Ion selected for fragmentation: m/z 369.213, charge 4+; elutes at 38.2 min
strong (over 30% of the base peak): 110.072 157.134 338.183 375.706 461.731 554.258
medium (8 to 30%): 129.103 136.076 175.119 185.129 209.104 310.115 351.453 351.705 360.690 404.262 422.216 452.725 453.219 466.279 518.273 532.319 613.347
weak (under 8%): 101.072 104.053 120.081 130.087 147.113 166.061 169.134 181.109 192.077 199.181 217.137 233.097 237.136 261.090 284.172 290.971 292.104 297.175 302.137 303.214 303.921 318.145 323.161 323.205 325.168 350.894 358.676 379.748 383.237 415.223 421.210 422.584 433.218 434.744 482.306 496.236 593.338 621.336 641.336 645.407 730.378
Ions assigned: y1 at 175.119, y2 at 303.214, y3 at 404.262, y5 at 532.319, y6 at 645.407, y6^2 at 323.205, y7^2 at 379.748, y12^3 at 422.584, y13^4 at 351.453, b2 at 209.104, b6^2 at 302.137, b7^2 at 358.676, b8^2 at 415.223, a2 at 181.109, H immonium at 110.072, y13^4+i at 351.705
Possible sequences:
1) AHAGEHLLLGATKR 99%
Elemental formula: C64H108N22O18
Explained intensity: 22%
Cleavages seen: 9 of 13
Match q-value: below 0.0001
Measured neutral mass: 1472.823 Da
Stretches of unproven order: A3-H6, G10-A11

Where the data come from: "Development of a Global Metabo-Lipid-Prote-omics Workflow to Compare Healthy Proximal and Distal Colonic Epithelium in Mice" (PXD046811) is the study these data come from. Sample origin: Mus musculus. Conditions of this sample: genotype: wild type; health: healthy. Enzyme used for proteolysis: trypsin. Instrument: Q Exactive HF-X; fragmentation: HCD.